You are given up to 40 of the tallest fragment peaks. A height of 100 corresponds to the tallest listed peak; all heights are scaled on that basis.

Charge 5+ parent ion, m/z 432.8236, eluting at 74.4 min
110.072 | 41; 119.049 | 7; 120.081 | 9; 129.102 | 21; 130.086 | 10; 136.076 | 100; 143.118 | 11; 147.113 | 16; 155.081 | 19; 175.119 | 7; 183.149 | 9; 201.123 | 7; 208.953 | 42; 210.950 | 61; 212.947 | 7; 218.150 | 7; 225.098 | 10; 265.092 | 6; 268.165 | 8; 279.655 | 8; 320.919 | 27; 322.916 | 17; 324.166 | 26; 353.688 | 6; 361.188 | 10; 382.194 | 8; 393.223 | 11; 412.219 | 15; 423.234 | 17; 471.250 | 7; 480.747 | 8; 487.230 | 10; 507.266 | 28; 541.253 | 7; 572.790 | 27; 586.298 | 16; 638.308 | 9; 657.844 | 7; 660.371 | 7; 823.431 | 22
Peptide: VSHVYYPGLPSHPEHELAK
Confidence: 0.99
Could also be: none found
Mods: none
Chemical formula: C100H146N26O28
Calculated mass: 2159.0800 Da
Mass error: +0.8 ppm
Explained intensity: 58%
Bond coverage: 10 of 18
Observed mass: 2159.082 Da
Order not shown by the fragments: V1-H3, G8-L9, P10-S11, P13-L17
Fragment ions:
147.113: y1 +K
218.150: y2 +A
823.431: y7
412.219: y7^2
480.747: y8^2 +H
572.790: y10^2 +PS
382.194: y10^3
657.844: y12^2 +GL
471.250: y13^3 +P
324.166: b3 +VSH
423.234: b4 +V
586.298: b5 +Y
129.102: y1-H2O
130.086: y1-NH3
201.123: y2-NH3
155.081: internal PG
225.098: internal SH
268.165: internal PGL
487.230: internal SHVY
110.072: imm. H
136.076: imm. Y

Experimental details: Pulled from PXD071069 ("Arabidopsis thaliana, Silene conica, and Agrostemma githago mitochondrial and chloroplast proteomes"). Sample details: organism: Arabidopsis thaliana; strain: Col-0; material: purified chloroplasts from rosette leaves; time: about 9 weeks after sowing; medium: potting mix, short day (10 h light); extract: PreOmics iST lysis, S-trap tryptic digest. Proteolytic enzyme: trypsin. Which instrument and fragmentation? Q Exactive HF and HCD.